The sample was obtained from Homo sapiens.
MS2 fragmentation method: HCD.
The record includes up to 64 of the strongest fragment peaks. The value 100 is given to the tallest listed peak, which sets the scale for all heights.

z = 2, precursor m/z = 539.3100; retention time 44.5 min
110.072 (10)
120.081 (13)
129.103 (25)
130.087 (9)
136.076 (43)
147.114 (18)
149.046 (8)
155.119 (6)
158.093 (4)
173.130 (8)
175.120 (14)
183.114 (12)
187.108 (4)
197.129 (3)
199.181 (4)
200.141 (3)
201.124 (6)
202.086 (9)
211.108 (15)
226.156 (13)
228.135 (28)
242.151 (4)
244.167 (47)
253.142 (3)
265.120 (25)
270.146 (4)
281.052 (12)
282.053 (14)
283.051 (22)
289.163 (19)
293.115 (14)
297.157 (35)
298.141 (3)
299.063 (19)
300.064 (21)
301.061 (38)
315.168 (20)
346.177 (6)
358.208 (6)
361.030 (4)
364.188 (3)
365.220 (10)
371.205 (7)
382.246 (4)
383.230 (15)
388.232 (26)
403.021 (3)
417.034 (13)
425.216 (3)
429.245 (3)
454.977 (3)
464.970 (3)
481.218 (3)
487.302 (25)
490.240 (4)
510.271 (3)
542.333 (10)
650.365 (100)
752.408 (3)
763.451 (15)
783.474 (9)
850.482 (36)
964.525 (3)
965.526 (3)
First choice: LNSIYVVGGR [high]
Chemical formula: C48H80N14O14 | Monoisotopic mass: 1076.5978 Da | Precursor mass error: +7.0 ppm | Intensity explained: 50% | Bonds covered: 8 of 9 | Protein match: Kelch-like protein 40 (KLHL40, Q2TBA0) | Observed mass: 1076.605 Da | Order taken from the database: none
Fragment annotation: 175.12 (y1+) | 289.16 (y3+) | 388.23 (y4+) | 487.30 (y5+) | 650.37 (y6+) | 763.45 (y7+) | 850.48 (y8+) | 964.53 (y9+) | 228.14 (b2+) | 315.17 (b3+) | 158.09 (y1-NH3+) | 371.21 (y4-NH3+) | 211.11 (b2-NH3+) | 297.16 (b3-H2O+) | 298.14 (b3-NH3+) | 200.14 (a2+) | 173.13 (internal SI-CO) | 183.11 (internal SI-H2O) | 201.12 (internal SI) | 346.18 (internal SIY-H2O) | 364.19 (internal SIY) | 136.08 (imm(Y)) | 965.53 (y9+ M+1)